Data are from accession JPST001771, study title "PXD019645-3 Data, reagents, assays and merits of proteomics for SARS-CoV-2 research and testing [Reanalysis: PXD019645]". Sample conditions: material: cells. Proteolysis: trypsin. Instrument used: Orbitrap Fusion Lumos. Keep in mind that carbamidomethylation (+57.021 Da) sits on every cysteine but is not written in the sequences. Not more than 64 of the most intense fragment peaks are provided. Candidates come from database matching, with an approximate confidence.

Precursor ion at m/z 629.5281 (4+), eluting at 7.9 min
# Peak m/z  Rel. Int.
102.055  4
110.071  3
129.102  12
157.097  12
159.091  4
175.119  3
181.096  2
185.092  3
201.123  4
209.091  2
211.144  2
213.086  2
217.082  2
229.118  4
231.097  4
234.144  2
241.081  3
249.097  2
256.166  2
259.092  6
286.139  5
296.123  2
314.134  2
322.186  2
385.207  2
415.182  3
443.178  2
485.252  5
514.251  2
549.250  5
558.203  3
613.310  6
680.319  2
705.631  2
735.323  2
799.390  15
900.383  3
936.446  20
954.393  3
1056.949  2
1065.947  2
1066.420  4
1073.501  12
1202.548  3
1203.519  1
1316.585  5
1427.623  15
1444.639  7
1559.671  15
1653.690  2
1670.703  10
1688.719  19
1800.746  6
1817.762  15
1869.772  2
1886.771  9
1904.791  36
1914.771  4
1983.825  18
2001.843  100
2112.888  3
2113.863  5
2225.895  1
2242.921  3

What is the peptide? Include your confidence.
{"VGVEEPSEEDQNEHHWQYFR": "99%"}

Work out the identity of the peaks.
- 175.12: y1+
- 322.19: y2+
- 485.25: y3+
- 613.31: y4+
- 799.39: y5+
- 936.45: y6+
- 1073.50: y7+
- 1202.55: y8+
- 1316.59: y9+
- 1444.64: y10+
- 1559.67: y11+
- 1688.72: y12+
- 1817.76: y13+
- 1904.79: y14+
- 2001.84: y15+
- 1065.95: y16++
- 157.10: b2+
- 256.17: b3+
- 385.21: b4+
- 514.25: b5+
- 1427.62: y10-NH3+
- 1670.70: y12-H2O+
- 1800.75: y13-NH3+
- 900.38: y13-H2O++
- 1886.77: y14-H2O+
- 1983.83: y15-H2O+
- 2112.89: y16-H2O+
- 2113.86: y16-NH3+
- 1056.95: y16-H2O++
- 2242.92: y17-NH3+
- 680.32: b7-H2O+
- 129.10: a2+
- 185.09: internal PS
- 201.12: internal VE-CO
- 217.08: internal SE
- 229.12: internal VE
- 231.10: internal EE-CO
- 241.08: internal EE-H2O
- 259.09: internal EE
- 286.14: internal GVE
- 296.12: internal EPS-H2O
- 314.13: internal EPS
- 415.18: internal GVEE
- 443.18: internal EEPS
- 558.20: internal PSEED
- 102.06: Imm-E
- 110.07: Imm-H
- 159.09: Imm-W

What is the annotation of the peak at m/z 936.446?
The peak at m/z 936.446 is y6+: the last 6 residues (HWQYFR), charge 1+.

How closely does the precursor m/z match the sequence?
Error in ppm: -0.1 (calculated m/z 629.5282).